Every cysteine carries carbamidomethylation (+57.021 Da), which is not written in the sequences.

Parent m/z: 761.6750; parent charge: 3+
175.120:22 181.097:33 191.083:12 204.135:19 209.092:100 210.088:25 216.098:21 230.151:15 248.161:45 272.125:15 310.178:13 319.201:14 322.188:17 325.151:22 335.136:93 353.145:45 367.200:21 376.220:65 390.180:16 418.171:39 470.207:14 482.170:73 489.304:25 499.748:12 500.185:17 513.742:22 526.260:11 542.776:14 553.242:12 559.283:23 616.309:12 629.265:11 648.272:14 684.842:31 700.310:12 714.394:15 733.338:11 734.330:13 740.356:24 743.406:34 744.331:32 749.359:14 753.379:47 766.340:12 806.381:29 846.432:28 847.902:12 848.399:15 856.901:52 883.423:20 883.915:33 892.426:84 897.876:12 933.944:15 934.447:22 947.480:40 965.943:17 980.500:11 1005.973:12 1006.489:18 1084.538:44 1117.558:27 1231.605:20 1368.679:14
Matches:
1) (-17.03)-QPGSM(+15.99)ATNEHFHTNNEIGATK, 0.99
Precursor mass error: +0.4 ppm
Source protein: Vitelline membrane protein P90 (vmp90, R4I4E8)
Protein's organism: Bombyx mori
Neutral mass: 2282.003 Da
Explained peaks: y_2 248.161 | y_3 319.201 | y_4 376.220 | y_5 489.304 | y_8 846.432 | y_9 947.480 | y_10 1084.538 | y_10++ 542.776 | y_11 1231.605 | y_11++ 616.309 | y_12 1368.679 | y_12++ 684.842 | y_13++ 749.359 | y_14++ 806.381 | y_15++ 856.901 | y_16++ 892.426 | y_17++ 965.943 | b_2 209.092 | b_4 353.145 | b_5 500.185 | b_16++ 897.876 | y_2-H2O 230.151 | y_13-H2O++ 740.356 | y_15-H2O++ 847.902 | y_15-NH3++ 848.399 | y_16-H2O++ 883.423 | y_16-NH3++ 883.915 | y_17-CH4SO++ 933.944 | b_2-H2O 191.083 | b_4-H2O 335.136 | b_5-H2O 482.170 | a_2 181.097 | a_4 325.151 | int. TN 216.098 | y_17-CH4SO++ isotope 934.447

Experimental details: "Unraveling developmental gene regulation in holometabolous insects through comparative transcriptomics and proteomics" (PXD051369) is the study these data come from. The material is from Bombyx mori. Sample conditions: material: whole animal; time: egg, freshly laid (white); stage: egg. enzyme=trypsin. Spectra from Orbitrap Exploris 480, fragmentation method HCD.